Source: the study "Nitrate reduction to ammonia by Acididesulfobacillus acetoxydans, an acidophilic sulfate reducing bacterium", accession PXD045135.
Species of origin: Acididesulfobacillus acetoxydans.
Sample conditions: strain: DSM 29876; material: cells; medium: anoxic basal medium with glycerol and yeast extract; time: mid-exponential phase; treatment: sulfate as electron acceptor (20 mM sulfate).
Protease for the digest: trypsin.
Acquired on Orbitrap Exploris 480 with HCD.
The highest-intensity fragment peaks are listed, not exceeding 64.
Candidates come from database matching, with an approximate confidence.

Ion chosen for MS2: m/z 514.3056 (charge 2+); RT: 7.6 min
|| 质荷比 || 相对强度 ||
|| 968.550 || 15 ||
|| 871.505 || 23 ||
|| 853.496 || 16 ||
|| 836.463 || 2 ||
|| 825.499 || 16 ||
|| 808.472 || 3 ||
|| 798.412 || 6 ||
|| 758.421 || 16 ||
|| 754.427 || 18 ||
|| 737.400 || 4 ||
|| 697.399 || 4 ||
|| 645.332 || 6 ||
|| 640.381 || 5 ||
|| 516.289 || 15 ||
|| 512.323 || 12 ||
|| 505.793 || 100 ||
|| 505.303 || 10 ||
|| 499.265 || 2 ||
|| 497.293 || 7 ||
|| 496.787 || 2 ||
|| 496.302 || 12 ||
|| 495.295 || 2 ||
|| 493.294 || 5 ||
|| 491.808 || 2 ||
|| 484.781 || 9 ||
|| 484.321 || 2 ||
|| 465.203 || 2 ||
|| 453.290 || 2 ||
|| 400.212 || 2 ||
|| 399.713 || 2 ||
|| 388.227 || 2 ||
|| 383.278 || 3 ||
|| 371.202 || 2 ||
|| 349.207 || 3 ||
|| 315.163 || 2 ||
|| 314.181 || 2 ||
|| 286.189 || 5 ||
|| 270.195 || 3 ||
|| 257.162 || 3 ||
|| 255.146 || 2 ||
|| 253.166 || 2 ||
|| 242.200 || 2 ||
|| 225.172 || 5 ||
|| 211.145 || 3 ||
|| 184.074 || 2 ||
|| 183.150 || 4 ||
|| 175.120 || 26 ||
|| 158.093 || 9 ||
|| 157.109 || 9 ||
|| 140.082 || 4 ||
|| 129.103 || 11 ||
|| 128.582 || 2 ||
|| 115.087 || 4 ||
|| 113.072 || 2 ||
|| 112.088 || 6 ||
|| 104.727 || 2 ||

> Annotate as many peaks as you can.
[(112.088, "imm. R-NH3"), (157.109, "y1-H2O"), (158.093, "y1-NH3"), (175.120, "y1"), (242.200, "a2"), (253.166, "b2-NH3"), (257.162, "y2-NH3"), (270.195, "b2"), (314.181, "y3-NH3"), (349.207, "b6^2"), (371.202, "y4-NH3"), (383.278, "b3"), (388.227, "y4"), (495.295, "b4-NH3"), (499.265, "y5-NH3"), (505.303, "parent-H2O^2"), (505.793, "parent-NH3^2"), (512.323, "b4"), (516.289, "y5"), (640.381, "b5"), (645.332, "y6"), (697.399, "b6"), (737.400, "b7-NH3"), (754.427, "b7"), (758.421, "y7"), (825.499, "a8"), (836.463, "b8-NH3"), (853.496, "b8"), (871.505, "y8")]

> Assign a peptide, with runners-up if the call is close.
RLIEQGGVR [firm]

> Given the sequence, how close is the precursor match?
The error is +3.1 ppm, given a calculated m/z of 514.3040.

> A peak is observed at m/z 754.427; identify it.
The signal at m/z 754.427 corresponds to b7, namely the first 7 residues (RLIEQGG), charge 1+.

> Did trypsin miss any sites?
missed=1; after R1.